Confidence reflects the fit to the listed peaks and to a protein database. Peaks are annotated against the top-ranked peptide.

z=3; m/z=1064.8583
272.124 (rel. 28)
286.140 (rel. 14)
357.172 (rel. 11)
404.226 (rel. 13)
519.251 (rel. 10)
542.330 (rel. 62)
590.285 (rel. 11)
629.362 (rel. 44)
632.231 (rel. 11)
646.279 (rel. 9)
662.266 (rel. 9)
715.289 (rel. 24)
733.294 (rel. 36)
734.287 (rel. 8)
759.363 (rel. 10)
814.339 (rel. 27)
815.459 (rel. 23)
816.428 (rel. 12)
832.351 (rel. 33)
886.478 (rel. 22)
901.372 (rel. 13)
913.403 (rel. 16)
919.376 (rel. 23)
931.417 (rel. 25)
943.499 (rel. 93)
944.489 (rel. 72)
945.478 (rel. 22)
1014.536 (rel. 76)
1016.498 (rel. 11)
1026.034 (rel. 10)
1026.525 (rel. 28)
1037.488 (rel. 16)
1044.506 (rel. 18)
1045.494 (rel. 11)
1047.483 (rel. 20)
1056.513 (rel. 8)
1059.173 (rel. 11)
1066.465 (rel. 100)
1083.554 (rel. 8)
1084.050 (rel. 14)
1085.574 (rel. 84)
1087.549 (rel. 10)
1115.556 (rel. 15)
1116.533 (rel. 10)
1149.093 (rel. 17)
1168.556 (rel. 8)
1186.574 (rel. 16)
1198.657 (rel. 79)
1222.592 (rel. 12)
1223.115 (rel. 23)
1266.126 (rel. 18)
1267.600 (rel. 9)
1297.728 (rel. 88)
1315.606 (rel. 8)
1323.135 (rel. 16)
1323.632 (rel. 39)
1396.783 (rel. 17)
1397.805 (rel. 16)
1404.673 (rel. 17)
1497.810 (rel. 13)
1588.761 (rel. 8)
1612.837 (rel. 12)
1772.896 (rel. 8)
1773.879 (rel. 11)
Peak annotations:
y18^2: 1026.034
y19^2 +D: 1083.554
y20^2 +M: 1149.093
y21^2 +F: 1222.592
y22^2 +S: 1266.126
y23^2 +N: 1323.135
y24^2 +Y: 1404.673
b3 +VGD: 272.124
b22^2: 1223.115
b20-NH3^2: 1116.533
b24-NH3^2: 1315.606
prec-NH3^3: 1059.173
y19^2 13C: 1084.050
y23^2 13C: 1323.632
Top hit: VGDLYNSFMDTQHIESLGLKPVSDELER 90%
Share of listed intensity explained: 15%
Bond coverage: 9 of 27
Protein: Peptidase, M13 (Neprilysin) family (MXAN_3160, Q1D7L0)
Residues: 130-157
Neutral mass: 3191.553 Da
Residues whose order the peaks leave open: V1-D3, T11-V22, S23-R28
Likely also present: GDIAC[Carbamidomethyl]DTVVLAAGAWSPQVAK [z=2] - b3 286.140, y5 542.330, y6 629.362, b6 632.231, b8 832.351, y8 886.478, b9 931.417, y9 943.499, y10 1014.536, b10 1044.506, y11 1085.574, b12 1186.574, y12 1198.657, y13 1297.728, y14 1396.783, y17 1772.896

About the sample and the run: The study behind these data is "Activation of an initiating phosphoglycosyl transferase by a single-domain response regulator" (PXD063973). The sample was taken from Myxococcus xanthus DK 1622. Conditions of this sample: strain: DK1622 background; material: cells. Digest: trypsin. Fragmentation was carried out by HCD, with Orbitrap Exploris 480 as the instrument.